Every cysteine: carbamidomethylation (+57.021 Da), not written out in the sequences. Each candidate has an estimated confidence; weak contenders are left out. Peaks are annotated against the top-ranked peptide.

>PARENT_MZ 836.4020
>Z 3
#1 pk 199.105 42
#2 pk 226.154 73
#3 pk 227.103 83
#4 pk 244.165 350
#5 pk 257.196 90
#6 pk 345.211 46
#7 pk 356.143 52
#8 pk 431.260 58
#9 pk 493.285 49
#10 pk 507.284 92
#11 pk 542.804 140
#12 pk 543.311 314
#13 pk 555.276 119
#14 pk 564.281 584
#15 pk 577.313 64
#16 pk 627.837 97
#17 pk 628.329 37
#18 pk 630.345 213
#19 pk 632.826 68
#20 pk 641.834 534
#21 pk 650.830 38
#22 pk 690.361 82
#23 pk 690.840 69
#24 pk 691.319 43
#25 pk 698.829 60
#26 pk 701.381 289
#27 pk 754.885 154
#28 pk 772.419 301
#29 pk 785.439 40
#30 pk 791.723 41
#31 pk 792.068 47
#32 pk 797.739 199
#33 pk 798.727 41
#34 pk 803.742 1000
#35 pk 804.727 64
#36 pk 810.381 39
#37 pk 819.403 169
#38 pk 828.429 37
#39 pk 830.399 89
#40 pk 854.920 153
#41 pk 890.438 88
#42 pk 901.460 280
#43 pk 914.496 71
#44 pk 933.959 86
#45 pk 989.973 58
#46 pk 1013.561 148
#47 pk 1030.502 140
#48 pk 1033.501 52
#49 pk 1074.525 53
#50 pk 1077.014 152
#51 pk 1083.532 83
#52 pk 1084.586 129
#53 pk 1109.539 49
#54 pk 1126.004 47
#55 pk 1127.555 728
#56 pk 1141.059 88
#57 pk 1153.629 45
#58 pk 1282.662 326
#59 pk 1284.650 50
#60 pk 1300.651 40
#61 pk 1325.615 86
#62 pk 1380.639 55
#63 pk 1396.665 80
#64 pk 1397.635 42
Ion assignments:
244.17 → y2+
345.21 → y3+
543.31 → y5+
630.35 → y6+
701.38 → y7+
772.42 → y8+
901.46 → y9+
1030.50 → y10+
1127.56 → y11+
564.28 → y11++
1126.00 → y21++
257.20 → b2+
431.26 → b4+
914.50 → b8+
1013.56 → b9+
507.28 → b9++
542.80 → b10++
1380.64 → b12+
226.15 → y2-H2O+
1109.54 → y11-H2O+
555.28 → y11-H2O++
1325.62 → y13-H3PO4+
1396.67 → y14-H3PO4+
698.83 → y14-H3PO4++
989.97 → y19-H3PO4++
1033.50 → y20-H3PO4++
1077.01 → y21-H3PO4++
1141.06 → y22-H3PO4++
1153.63 → b11-H3PO4+
577.31 → b11-H3PO4++
1282.66 → b12-H3PO4+
641.83 → b12-H3PO4++
690.36 → b13-H3PO4++
754.89 → b14-H3PO4++
819.40 → b15-H3PO4++
854.92 → b16-H3PO4++
890.44 → b17-H3PO4++
933.96 → b18-H3PO4++
1083.53 → b21-H3PO4++
803.74 → precursor-H3PO4+++
830.40 → precursor-H2O+++
199.11 → int PT
227.10 → int EP
356.14 → int EPE
Potential peptides:
1. KKSSPKEEVAS[+79.9663]EPEEAASPTTPK 99%
PTMs: phosphorylation on S11
Elemental formula: C103H172N27O43P
Calculated monoisotopic mass: 2506.1840 Da
Backbone bonds with an ion: 14 of 22
Source protein: Nucleolar protein 56 (Nop56, Q9D6Z1)
Position in protein: 526-548
Precursor neutral mass: 2506.184 Da

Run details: Sample origin: Mus musculus. Sample details: strain: E14TG2a embryonic stem cells; material: nuclear extract; genotype: 3xHA-E2F6 expressing; treatment: anti-HA immunoprecipitation. Analysis was carried out on Q Exactive Plus.